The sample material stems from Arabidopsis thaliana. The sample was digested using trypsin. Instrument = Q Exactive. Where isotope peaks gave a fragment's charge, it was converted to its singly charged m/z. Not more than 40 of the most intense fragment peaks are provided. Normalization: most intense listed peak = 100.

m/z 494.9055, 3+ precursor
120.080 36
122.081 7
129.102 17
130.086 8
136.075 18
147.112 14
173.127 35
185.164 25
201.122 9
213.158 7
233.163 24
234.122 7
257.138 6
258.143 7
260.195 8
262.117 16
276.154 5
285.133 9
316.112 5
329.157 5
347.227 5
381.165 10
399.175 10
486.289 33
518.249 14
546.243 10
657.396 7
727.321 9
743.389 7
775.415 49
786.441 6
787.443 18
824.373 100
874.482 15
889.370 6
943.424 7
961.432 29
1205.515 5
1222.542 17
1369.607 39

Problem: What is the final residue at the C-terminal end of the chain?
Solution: K (lysine).

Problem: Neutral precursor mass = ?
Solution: First m/z − 1.00728, then × 3: 1481.695 Da.

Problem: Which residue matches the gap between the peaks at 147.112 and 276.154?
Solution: The gap equals 129.042 and corresponds to glutamate (E), which has a residue mass of 129.043.

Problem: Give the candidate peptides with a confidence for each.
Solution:
1. IFNFHPSNSYEK: very high, 99%

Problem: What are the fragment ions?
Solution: 120.080 immonium F, 129.102 y1-H2O, 130.086 y1-NH3, 136.075 immonium Y, 147.112 y1, 233.163 a2, 234.122 internal-FN-CO, 257.138 internal-FH-CO, 258.143 y2-H2O, 262.117 internal-FN, 276.154 y2, 285.133 internal-FH, 399.175 internal-NFH, 546.243 y9-NH3(2+), 727.321 y6, 824.373 y7, 943.424 y8-H2O, 961.432 y8, 1205.515 y10-NH3, 1222.542 y10, 1369.607 y11

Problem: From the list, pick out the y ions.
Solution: y1, y2, y6, y7, y8, y10 and y11.

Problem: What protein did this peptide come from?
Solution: 1,4-alpha-glucan-branching enzyme 3, chloroplastic/amyloplastic (SBE3, D2WL32), residues 819 to 830 (shared; other genes: 3).

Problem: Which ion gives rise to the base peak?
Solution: m/z: 824.373 | Ion: y7 | Description: the last 7 residues (PSNSYEK), charge 1+

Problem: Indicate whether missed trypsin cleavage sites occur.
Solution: No missed sites.